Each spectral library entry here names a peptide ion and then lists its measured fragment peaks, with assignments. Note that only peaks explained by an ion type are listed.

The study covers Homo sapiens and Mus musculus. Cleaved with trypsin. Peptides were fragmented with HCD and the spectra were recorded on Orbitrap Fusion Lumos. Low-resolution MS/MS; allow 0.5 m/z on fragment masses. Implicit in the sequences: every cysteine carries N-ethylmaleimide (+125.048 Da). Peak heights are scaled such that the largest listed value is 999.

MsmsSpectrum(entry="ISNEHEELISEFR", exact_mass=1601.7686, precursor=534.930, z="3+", mz=np.array([173.2, 175.2, 201.1, 322.3, 451.2, 503.0, 538.2, 539.1, 580.5, 645.0, 651.4, 652.4, 710.4, 736.6, 745.6, 764.4, 765.3, 839.4, 840.4, 893.5, 894.5, 952.4, 953.5, 1022.5, 1023.5, 1159.6, 1160.5]), intensity=np.array([165, 76, 111, 312, 85, 140, 567, 220, 297, 86, 259, 87, 86, 255, 999, 115, 70, 344, 112, 204, 148, 172, 115, 276, 148, 69, 53]), annotation=["a2", "y1", "b2", "y2", "y3", "y8-H2O(2+)", "y4", "y4 isotope", "y9(2+)", "y10(2+)", "y5", "y5 isotope", "b6", "y12-H2O(2+)", "y12(2+)", "y6", "y6 isotope", "b7", "b7 isotope", "y7", "y7 isotope", "b8", "b8 isotope", "y8", "y8 isotope", "y9", "y9 isotope"])
Certainty: 99%

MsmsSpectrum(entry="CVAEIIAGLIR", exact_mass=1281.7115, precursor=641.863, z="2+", mz=np.array([175.2, 201.1, 271.2, 288.3, 300.1, 328.1, 371.3, 399.2, 400.1, 401.3, 458.4, 459.4, 500.2, 528.2, 529.3, 530.3, 624.4, 755.5, 756.5, 866.5, 867.4, 884.6, 885.6, 955.6, 956.5]), intensity=np.array([226, 314, 58, 122, 632, 605, 54, 533, 55, 48, 360, 92, 76, 534, 999, 297, 58, 769, 310, 189, 78, 884, 263, 803, 485]), annotation=["y1", "a1", "y2-NH3", "y2", "a2", "b2", "a3", "b3", "b3 isotope", "y3", "y4", "y4 isotope", "a4", "b4", "y5", "y5 isotope", "y6-H2O", "y7", "y7 isotope", "y8-H2O", "y8-H2O isotope", "y8", "y8 isotope", "y9", "y9 isotope"])
Certainty: 99%

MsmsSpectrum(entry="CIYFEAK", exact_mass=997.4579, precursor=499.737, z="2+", mz=np.array([120.1, 129.2, 136.1, 147.1, 201.1, 218.2, 314.2, 329.2, 342.2, 347.2, 494.3, 495.4, 505.3, 657.3, 658.3]), intensity=np.array([135, 228, 559, 194, 208, 327, 223, 270, 106, 184, 451, 97, 71, 999, 368]), annotation=["imm F", "y1-H2O", "imm Y", "y1", "a1 or y2-NH3", "y2", "a2", "y3-H2O or y5(2+)", "b2", "y3", "y4", "y4 isotope", "b3", "y5", "y5 isotope"])
Certainty: 99%